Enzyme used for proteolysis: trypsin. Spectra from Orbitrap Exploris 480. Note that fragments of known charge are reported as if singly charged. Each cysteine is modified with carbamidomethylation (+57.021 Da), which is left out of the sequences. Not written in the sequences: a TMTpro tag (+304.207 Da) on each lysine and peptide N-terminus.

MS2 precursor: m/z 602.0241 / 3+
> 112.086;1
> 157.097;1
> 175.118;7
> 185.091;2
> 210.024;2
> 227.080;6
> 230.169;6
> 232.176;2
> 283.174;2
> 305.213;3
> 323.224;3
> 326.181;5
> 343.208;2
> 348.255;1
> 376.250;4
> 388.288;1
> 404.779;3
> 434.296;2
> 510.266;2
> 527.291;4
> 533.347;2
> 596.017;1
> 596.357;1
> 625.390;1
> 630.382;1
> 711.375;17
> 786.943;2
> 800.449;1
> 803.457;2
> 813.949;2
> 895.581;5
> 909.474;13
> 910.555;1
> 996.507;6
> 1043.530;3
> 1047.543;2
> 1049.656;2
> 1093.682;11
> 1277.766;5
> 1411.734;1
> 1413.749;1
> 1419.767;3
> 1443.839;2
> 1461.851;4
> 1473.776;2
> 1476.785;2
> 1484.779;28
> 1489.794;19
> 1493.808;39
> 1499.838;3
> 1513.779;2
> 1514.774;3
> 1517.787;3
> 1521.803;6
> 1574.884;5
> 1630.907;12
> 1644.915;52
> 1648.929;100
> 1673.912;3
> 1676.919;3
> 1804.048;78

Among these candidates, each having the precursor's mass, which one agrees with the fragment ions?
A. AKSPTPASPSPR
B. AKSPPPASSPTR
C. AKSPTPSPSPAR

C, peptide AKSPTPSPSPAR. The matched b and y ions number 8 for A, 6 for B and 12 for C.

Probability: 99%
Peak labels: 175.118 = y1; 343.208 = y3; 527.291 = y5; 711.375 = y7; 909.474 = y9; 996.507 = y10; 376.250 = b1; 404.779 = b2++; 895.581 = b3; 1093.682 = b5; 1277.766 = b7; 1461.851 = b9; 326.181 = y3-NH3; 510.266 = y5-NH3; 630.382 = b7-H2O++; 1443.839 = b9-H2O; 348.255 = a1; 596.017 = p-H2O+++; 1804.048 = p; 112.086 = imm R-NH3; 305.213 = cleaved tag; 596.357 = p-H2O+++ iso1